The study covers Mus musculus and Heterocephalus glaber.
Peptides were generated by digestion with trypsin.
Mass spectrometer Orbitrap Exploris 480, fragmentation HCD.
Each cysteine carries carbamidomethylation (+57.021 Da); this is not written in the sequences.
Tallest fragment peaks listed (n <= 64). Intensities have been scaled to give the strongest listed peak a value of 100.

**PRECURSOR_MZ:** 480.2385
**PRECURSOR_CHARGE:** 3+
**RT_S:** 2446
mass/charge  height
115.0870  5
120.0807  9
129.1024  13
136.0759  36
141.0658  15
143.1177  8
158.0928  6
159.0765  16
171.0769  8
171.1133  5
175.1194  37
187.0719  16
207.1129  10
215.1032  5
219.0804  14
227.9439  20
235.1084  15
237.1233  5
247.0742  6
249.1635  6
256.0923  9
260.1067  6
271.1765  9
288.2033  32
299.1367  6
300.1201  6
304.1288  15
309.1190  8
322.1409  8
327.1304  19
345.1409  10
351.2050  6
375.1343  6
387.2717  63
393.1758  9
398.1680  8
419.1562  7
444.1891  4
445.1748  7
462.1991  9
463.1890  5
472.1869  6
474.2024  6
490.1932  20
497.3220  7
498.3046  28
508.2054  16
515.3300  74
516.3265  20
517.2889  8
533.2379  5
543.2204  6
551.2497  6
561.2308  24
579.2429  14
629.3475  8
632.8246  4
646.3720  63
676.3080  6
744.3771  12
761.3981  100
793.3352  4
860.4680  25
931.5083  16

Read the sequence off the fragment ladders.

Precursor m/z = 480.2385, charge = 3+, neutral mass = 1437.694 Da.

For the y series, read from the C-terminus and start from water plus a proton (19.018):
y1 175.1194: +156.1016 = R
y2 288.2033: +113.0839 = L/I
y3 387.2717: +99.0684 = V
y4 515.3300: +128.0583 = Q
y5 646.3720: +131.0420 = M
y6 761.3981: +115.0261 = D
y7 860.4680: +99.0699 = V
y8 931.5083: +71.0403 = A
From the last y ion up to MH+: 507.19 = an open gap

For the b series, read from the N-terminus and start from a proton (1.007):
b? 187.0719: +186.0646 = a gap that fits W, or A + D, or E + G (order open)
b? 345.1409: +158.0690 = a gap that fits A + S, or G + T (order open)
b? 508.2054: +163.0645 = Y
b? 579.2429: +71.0375 = A
b? 793.3352: +214.0923 = a gap that fits D + V (order open)

Putting the steps together: {186.0646}{158.0690}YAVDMQVLR. This is not a full sequence. Each L may be isoleucine.

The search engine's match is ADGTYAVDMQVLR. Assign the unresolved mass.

186.0646 = AD (calculated 186.064)
158.0690 = GT (calculated 158.069)
Calculated mass 1437.692 Da; observed 1437.694 Da.

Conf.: confident, 99%
Assigned peaks:
* 761.40 = y6+
* 515.33 = y4+
* 646.37 = y5+
* 387.27 = y3+
* 175.12 = y1+
* 136.08 = imm(Y)
* 288.20 = y2+
* 498.30 = y4-NH3+
* 860.47 = y7+
* 561.23 = b6-H2O+
* 490.19 = b5-H2O+
* 327.13 = b4-H2O+
* 159.08 = a2+
* 187.07 = b2+
* 508.21 = b5+
* 931.51 = y8+
* 235.11 = int YA
* 304.13 = int GTY-H2O
* 579.24 = b6+
* 219.08 = int DM-CO
* 744.38 = y6-NH3+
* 345.14 = b4+
* 207.11 = int YA-CO
* 271.18 = y2-NH3+
* 393.18 = int GTYA
* 143.12 = int AV-CO
* 629.35 = y5-NH3+
* 322.14 = int GTY
* 497.32 = y4-H2O+
* 375.13 = int DMQ
* 474.20 = int VDMQ
* 260.11 = int MQ
* 247.07 = int DM
* 551.25 = a6+
* 158.09 = y1-NH3+
* 215.10 = int VD
* 171.11 = int AV
* 793.34 = b8+